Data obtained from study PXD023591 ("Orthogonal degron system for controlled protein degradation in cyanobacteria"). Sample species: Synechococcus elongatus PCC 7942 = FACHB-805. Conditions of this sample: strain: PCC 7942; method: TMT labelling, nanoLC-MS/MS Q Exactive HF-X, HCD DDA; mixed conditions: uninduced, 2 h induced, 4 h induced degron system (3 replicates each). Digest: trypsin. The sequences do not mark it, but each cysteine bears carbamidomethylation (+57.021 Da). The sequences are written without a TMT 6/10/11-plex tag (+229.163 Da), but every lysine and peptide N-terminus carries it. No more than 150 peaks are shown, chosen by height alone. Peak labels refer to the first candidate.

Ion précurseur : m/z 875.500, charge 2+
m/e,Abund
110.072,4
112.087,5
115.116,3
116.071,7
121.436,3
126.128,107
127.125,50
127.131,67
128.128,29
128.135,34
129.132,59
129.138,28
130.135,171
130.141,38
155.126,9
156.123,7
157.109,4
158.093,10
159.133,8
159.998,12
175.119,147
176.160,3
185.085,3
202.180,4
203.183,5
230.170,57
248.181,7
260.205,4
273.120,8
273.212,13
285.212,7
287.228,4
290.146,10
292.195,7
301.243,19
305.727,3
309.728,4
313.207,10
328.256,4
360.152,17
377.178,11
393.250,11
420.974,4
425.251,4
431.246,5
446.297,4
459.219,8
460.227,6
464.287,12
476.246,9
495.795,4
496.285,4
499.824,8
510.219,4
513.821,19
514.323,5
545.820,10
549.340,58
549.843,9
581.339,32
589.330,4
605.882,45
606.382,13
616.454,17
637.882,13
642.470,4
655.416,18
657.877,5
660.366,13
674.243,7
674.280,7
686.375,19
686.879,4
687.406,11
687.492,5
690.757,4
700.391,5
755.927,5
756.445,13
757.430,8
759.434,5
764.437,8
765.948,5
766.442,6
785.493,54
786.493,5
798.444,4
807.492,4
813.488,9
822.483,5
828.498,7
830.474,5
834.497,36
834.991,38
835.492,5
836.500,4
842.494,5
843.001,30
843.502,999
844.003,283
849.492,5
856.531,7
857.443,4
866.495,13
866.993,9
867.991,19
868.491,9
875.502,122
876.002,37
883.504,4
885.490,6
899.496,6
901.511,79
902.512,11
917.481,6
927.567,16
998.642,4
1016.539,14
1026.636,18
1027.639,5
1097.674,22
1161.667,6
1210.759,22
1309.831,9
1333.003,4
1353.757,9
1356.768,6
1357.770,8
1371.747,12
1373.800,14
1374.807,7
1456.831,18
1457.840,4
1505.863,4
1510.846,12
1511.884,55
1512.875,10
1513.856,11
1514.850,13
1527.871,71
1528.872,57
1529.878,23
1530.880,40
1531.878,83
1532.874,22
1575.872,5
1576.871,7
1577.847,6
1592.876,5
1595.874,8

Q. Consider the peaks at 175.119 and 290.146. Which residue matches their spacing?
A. The two peaks differ by 115.027; this matches aspartate (D), residue mass 115.027.

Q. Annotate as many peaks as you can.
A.
  843.502 precursor-CH4SO++
  844.003 precursor-CH4SO++ 13C
  130.135 reporter ion
  175.119 y1
  875.502 precursor++
  126.128 reporter ion
  901.511 y9
  127.131 reporter ion
  129.132 reporter ion
  230.170 intact tag
  1511.884 b11-CH4SO
  785.493 b3-CH4SO
  127.125 reporter ion
  130.141 reporter ion
  876.002 precursor++ 13C
  128.135 reporter ion
  581.339 b7++
  128.128 reporter ion
  129.138 reporter ion
  1097.674 b7-CH4SO
  1210.759 b8-CH4SO
  1026.636 b6-CH4SO
  360.152 y3-NH3
  927.567 b5-CH4SO
  1016.539 y10
  637.882 b8++
  866.495 precursor-H2O++
  660.366 y6
  377.178 y3
  902.512 y9 13C
  545.820 b6++
  158.093 y1-NH3
  1512.875 b11-CH4SO 13C
  290.146 y2
  866.993 precursor-H2O++ 13C
  1309.831 b9-CH4SO
  476.246 y4
  1357.770 y11-NH3 13C
  273.120 y2-NH3
  459.219 y4-NH3
  1576.871 b11 13C
  856.531 b4-CH4SO
  1356.768 y11-NH3
  1161.667 b7
  759.434 y7
  112.087 imm(R-NH3)
  830.474 y8
  1575.872 b11
  1027.639 b6-CH4SO 13C
  849.492 b3
  786.493 b3-CH4SO 13C
  883.504 y9-H2O
  157.109 y1-H2O
  589.330 y5

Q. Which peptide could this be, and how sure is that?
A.
#1 M[Oxidation]KDAAVAIVSDR 99%